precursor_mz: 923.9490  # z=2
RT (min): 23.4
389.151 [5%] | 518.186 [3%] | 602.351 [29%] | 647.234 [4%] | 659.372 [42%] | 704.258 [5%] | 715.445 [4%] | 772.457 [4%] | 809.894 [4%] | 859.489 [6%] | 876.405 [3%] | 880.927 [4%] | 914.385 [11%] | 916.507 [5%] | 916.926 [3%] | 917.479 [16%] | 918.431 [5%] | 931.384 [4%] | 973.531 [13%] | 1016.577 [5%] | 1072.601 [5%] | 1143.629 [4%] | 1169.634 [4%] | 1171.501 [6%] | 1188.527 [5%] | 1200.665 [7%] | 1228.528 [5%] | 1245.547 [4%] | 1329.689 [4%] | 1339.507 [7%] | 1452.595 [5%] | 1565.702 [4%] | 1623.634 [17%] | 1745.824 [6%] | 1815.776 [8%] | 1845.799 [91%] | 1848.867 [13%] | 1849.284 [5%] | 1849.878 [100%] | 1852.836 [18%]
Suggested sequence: not identified

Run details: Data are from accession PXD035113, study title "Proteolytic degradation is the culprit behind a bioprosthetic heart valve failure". The sample derives from Homo sapiens. Protein cleavage by trypsin. Instrument for these spectra: maXis.